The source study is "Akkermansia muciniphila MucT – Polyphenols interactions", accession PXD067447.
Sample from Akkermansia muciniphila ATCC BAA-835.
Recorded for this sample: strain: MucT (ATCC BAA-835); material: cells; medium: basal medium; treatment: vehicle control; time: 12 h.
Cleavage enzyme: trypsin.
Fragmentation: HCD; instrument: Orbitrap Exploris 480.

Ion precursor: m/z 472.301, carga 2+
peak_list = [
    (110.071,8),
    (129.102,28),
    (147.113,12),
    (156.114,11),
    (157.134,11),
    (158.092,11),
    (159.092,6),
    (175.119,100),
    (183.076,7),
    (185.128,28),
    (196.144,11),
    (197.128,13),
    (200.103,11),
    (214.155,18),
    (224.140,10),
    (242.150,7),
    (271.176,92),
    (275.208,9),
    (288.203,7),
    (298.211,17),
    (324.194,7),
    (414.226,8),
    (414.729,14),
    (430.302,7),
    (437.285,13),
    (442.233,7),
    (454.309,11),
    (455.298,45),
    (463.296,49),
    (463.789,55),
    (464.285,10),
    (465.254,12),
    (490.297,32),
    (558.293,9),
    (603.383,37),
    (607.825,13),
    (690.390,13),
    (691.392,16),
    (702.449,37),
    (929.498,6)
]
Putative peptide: QLVLSQKK - very strong, 99%
Modified residues: none
Formula: C42H78N12O12
Monoisotopic mass: 942.5862 Da
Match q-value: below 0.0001
Order not shown by the fragments: Q1-L2, S5-Q6
Explained peaks:
129.102,y1-H2O
147.113,y1
214.155,a2
224.140,b2-H2O
242.150,b2
275.208,y2
324.194,b3-NH3
454.309,b4
463.296,precursor-H2O(2+)
463.789,precursor-NH3(2+)
490.297,y4
603.383,y5
702.449,y6